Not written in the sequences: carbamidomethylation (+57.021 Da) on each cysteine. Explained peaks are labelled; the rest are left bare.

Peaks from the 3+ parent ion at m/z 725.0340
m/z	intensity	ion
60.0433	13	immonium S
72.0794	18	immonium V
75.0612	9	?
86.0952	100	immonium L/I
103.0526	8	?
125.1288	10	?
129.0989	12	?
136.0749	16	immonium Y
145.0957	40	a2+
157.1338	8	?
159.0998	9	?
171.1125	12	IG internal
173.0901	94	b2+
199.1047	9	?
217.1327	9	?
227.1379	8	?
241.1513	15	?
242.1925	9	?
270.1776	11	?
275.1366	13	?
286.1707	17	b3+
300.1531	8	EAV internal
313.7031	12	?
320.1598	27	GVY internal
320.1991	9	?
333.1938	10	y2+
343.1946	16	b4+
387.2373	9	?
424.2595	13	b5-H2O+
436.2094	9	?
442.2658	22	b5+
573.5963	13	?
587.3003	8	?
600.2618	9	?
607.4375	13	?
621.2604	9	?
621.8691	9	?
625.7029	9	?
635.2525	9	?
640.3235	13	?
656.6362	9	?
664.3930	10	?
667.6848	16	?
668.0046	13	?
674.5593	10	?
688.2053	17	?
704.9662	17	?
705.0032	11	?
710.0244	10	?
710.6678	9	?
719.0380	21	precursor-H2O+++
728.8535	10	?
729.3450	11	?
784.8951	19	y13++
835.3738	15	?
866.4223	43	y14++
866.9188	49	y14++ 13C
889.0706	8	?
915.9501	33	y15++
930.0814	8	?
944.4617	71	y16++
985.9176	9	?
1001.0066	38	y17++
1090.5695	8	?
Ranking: {"TAIGVYLDSEAVNHLEQWK": "80%"}

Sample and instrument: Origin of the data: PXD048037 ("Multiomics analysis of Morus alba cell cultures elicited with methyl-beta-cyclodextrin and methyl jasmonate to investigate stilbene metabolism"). The biological source of the sample is Morus alba. Experimental condition: material: suspension culture cells; extract: total protein, phenol extraction, tryptic digest. The digest was prepared with trypsin. Acquisition details: instrument 6550 iFunnel Q-TOF LC/MS, fragmentation CID.